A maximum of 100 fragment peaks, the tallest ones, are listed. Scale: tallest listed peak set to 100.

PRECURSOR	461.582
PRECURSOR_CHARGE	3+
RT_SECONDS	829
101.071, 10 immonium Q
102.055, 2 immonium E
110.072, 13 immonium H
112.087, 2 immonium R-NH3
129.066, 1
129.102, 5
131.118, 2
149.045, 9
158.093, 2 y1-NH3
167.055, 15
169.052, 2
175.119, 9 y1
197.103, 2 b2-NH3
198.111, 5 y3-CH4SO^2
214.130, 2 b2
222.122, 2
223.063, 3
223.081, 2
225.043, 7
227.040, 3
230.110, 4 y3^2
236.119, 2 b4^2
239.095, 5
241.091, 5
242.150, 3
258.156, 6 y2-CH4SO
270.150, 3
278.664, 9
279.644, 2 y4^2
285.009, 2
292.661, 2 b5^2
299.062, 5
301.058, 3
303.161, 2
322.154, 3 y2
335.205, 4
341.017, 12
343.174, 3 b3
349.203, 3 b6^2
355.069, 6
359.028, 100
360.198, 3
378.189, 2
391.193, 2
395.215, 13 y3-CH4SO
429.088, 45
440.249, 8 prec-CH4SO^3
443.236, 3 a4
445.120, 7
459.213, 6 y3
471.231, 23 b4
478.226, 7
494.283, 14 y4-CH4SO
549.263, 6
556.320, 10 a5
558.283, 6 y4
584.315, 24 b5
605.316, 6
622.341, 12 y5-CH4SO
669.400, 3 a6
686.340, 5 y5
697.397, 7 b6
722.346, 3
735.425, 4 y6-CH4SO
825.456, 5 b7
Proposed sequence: GREQILQVHM[Oxidation]R (confidence 0.99)
Modifications: oxidation on M10
Monoisotopic mass: 1381.7249 Da
Explained intensity: 43%
Backbone bonds with an ion: 9 of 10
Protein's organism: Aliivibrio salmonicida
Residues whose order the peaks leave open: G1-R2

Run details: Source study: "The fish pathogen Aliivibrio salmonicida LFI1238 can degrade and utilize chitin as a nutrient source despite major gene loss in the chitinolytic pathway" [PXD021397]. Sample from Aliivibrio salmonicida LFI1238. Conditions of this sample: strain: LFI1238; medium: minimal medium with 1% beta-chitin as sole carbon source; time: mid-exponential phase. The digesting enzyme was trypsin. Precursors were fragmented using HCD; instrument: Q Exactive.